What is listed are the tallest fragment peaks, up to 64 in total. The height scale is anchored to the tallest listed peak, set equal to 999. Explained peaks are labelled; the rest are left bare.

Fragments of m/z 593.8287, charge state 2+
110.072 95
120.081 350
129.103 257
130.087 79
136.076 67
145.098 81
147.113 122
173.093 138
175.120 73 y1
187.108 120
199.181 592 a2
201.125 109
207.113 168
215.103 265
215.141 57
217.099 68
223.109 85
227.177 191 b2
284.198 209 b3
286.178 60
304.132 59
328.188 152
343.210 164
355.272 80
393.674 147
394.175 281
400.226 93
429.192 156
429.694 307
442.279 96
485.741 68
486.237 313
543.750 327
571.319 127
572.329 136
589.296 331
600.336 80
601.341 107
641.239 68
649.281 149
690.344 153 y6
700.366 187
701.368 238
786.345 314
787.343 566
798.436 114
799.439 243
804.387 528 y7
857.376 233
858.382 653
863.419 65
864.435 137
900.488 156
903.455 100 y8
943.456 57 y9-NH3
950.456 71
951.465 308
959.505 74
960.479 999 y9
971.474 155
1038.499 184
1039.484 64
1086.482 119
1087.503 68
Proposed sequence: LIGVNSPE[+14.0157]STR, probability 0.35; else none of these, probability 0.65
Observed mass: 1185.643 Da

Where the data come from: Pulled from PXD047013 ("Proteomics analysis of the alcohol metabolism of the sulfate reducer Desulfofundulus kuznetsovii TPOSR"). organism=Desulfofundulus sp. TPOSR. The protease here was trypsin. Fragmentation: HCD; instrument: Orbitrap Exploris 480.